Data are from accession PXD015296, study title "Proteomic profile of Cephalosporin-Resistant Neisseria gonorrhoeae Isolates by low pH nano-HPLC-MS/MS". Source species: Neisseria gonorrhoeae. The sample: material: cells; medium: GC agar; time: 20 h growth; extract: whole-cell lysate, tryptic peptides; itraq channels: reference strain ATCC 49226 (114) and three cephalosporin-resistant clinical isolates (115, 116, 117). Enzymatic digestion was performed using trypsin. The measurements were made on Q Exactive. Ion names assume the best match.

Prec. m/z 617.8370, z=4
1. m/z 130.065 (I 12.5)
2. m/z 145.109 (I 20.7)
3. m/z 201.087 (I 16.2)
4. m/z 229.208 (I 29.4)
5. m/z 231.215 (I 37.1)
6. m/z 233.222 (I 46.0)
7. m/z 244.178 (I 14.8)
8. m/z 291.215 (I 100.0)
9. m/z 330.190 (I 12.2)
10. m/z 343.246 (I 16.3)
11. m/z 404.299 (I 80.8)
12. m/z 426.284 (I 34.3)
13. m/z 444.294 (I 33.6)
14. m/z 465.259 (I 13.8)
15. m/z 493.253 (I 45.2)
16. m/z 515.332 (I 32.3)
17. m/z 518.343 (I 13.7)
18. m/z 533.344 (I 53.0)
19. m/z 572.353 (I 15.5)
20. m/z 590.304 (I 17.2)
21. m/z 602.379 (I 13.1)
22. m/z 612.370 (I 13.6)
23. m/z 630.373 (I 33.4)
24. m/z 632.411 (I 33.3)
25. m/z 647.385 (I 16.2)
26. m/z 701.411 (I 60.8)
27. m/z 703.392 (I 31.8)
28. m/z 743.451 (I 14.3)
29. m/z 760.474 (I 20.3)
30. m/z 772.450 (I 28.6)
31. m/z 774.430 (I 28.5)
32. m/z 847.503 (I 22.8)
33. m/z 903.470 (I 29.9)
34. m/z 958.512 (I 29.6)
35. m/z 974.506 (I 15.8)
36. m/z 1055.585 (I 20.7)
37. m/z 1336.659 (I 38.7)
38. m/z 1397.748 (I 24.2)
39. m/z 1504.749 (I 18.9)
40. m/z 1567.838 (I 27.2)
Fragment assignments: 291.22 y1, 404.30 y2, 533.34 y3, 632.41 y4, 760.47 y5, 847.50 y6, 1397.75 y11, 1567.84 y13, 244.18 b1, 343.25 b2, 444.29 b3, 630.37 b4, 701.41 b5, 772.45 b6, 958.51 b8, 1336.66 b11, 515.33 y3-H2O, 426.28 b3-H2O, 1504.75 b13-H2O, 602.38 a4, 201.09 int. AE, 145.11 whole tag
First choice: [+144.1021]-VVTWAAEGLENVSVSQVELK[+144.1021] and a sodium ion in place of a proton (+21.982 Da), position not fixed by the fragments - 90%
Observed mass: 2467.319 Da